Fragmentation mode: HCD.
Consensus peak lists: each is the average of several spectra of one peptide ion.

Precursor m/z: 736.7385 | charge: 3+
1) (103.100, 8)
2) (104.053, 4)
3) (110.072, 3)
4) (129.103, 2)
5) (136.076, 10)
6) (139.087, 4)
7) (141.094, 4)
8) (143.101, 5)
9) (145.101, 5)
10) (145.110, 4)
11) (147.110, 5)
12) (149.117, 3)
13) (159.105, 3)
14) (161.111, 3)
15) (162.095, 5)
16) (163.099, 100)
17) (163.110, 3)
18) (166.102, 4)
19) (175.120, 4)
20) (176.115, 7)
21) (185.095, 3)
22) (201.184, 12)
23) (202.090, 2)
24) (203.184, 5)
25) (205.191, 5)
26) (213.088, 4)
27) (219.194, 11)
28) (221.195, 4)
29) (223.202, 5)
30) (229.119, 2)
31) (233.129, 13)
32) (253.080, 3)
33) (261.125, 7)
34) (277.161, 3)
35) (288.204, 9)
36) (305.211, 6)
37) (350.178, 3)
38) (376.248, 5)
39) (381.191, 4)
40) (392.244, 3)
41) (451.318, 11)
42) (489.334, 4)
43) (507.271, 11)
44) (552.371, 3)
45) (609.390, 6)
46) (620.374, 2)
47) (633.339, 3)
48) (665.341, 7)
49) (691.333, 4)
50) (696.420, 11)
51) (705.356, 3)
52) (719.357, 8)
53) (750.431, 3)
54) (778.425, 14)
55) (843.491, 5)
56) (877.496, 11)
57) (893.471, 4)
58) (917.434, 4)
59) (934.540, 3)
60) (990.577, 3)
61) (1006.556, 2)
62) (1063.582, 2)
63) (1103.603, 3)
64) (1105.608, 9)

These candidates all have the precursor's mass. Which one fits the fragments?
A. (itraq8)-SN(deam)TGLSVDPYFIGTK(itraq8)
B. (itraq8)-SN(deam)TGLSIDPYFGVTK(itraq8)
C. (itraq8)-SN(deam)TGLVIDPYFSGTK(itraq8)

Answer: C ((itraq8)-SN(deam)TGLVIDPYFSGTK(itraq8)). Matching b and y ions: 7 for A, 6 for B and 14 for C.

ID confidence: confident
Fragment ions:
b5: 778.425
y1: 451.318
b2: 507.271
b6: 877.496
y4: 696.420
immonium Y: 136.076
b8: 1105.608
b4: 665.341
tag ion: 305.211
y3: 609.390
y5: 843.491
b1: 392.244
b7: 990.577
a5: 750.431
y7: 1103.603
y2: 552.371
y6: 1006.556